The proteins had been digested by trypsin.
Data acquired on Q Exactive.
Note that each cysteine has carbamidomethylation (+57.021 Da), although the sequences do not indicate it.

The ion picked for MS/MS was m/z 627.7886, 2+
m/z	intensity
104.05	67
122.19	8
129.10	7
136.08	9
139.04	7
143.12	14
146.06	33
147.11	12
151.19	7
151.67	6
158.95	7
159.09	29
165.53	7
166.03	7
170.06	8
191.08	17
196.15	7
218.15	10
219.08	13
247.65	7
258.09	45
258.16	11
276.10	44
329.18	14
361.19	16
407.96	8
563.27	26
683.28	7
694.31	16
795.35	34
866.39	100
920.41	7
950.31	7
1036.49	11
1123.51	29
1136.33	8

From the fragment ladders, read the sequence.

The neutral mass of the precursor (m/z 627.7886, 2+) is 1253.563 Da.

Stepping through the y ions from the C-terminus, beginning from water plus a proton (19.018):
y1 147.11: +128.09 = K
y2 218.15: +71.04 = A
y? 563.27: +345.12 = a gap (residues unknown)
y? 694.31: +131.04 = M
y? 795.35: +101.04 = T
y? 866.39: +71.04 = A
y? 1036.49: +170.10 = maybe A + V, or G + L/I; order not shown
y? 1123.51: +87.02 = S
Last y ion to whole peptide (MH+): 131.06 = M

For the b series, read from the N-terminus and start from a proton (1.007):
b2 219.08: +218.07 = maybe A + M(+15.99), or M + S; order not shown
b3 276.10: +57.02 = G

Across the two ladders, b 276.10 to the complement of y 866.39: 113.09 = L/I

Sequence with mass gaps: MSGLATM[345.12 Da]AK. L stands for leucine or isoleucine, which have the same mass.

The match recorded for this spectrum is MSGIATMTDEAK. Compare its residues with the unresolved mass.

The gap of 345.12 is TDE, calculated 345.117.
Its calculated mass is 1253.563 Da, and the precursor gives 1253.563.

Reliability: secure
Ion assignments: 104.05: imm M, 129.10: y1-18, 147.11: y1, 191.08: a2, 218.15: y2, 219.08: b2, 258.09: b3-18, 276.10: b3, 329.18: y3-18, 563.27: y5, 694.31: y6, 795.35: y7, 866.39: y8, 1036.49: y10, 1123.51: y11